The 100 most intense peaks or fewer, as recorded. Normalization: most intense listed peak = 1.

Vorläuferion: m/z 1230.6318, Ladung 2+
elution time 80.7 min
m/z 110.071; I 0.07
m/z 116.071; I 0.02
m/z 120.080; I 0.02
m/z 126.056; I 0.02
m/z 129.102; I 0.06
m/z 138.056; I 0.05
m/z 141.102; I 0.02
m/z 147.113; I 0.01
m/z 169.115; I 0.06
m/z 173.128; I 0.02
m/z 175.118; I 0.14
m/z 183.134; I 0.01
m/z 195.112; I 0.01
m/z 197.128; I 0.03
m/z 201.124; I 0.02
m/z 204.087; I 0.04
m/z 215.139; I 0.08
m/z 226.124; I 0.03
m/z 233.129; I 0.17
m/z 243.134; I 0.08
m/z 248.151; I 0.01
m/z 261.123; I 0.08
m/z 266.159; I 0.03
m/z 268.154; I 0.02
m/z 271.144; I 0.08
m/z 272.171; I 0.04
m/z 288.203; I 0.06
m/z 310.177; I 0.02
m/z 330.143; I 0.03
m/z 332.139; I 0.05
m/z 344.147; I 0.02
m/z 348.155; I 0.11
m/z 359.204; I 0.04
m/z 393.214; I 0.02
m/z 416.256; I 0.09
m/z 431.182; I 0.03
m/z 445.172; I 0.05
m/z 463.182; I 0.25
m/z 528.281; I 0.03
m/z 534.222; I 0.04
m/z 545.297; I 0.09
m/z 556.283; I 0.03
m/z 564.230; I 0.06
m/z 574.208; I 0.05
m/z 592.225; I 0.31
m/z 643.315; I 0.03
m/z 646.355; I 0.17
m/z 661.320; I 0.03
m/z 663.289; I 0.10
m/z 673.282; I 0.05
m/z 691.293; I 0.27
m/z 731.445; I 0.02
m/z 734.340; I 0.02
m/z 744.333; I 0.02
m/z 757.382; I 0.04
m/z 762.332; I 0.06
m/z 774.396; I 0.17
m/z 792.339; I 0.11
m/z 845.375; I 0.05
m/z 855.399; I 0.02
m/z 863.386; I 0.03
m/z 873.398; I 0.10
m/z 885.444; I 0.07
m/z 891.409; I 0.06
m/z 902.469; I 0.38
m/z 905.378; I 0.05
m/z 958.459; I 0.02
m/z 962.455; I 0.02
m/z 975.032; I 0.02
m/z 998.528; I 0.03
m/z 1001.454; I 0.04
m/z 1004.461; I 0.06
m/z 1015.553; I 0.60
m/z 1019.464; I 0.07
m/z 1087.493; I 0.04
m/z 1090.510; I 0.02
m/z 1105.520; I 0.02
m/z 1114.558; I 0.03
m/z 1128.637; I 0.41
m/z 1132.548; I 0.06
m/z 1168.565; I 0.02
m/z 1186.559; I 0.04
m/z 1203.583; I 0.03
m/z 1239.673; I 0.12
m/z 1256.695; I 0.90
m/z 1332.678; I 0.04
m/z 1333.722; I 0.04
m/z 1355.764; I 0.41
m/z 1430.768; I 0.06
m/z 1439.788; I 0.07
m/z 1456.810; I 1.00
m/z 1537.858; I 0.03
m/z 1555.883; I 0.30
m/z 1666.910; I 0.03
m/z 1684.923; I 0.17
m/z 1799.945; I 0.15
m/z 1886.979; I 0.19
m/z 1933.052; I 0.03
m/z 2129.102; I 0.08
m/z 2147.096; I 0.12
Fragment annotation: 173.128 internal VT-28, 175.118 y1, 201.124 internal VT, 215.139 a2, 233.129 internal PY-28, 243.134 b2, 261.123 internal PY, 288.203 y2, 330.143 internal PYS-18, 344.147 internal DEV, 348.155 internal PYS, 393.214 b4-18, 416.256 y3, 463.182 internal PYSD, 528.281 y4-17, 545.297 y4, 556.283 b5-18, 592.225 internal PYSDE, 643.315 b6-18, 646.355 y5, 661.320 b6, 691.293 internal PYSDEV, 757.382 y6-17, 885.444 y7-17, 902.469 y7, 905.378 b8, 998.528 y8-17, 1004.461 b9, 1015.553 y8, 1087.493 b10-18, 1128.637 y9, 1186.559 b11-18, 1239.673 y10-17, 1256.695 y10, 1355.764 y11, 1439.788 y12-17, 1456.810 y12, 1537.858 y13-18, 1555.883 y13, 1666.910 y14-18, 1684.923 y14, 1799.945 y15, 1886.979 y16, 2129.102 y18-18, 2147.096 y18
ID: ELAPYSDEVTVQILQQTEQLR
Certainty: 99%
Runners-up: none found
PTMs: none; Formula: C107H174N28O38; Calculated mass: 2459.2544 Da; Mass error: -2.2 ppm; Bond coverage: 17 of 20; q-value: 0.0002

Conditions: organism=Acipenser baerii. Experimental condition: material: seminal plasma; treatment: LH-RH injection. The proteins underwent trypsin digestion. The measurements were made on Orbitrap Exploris 480.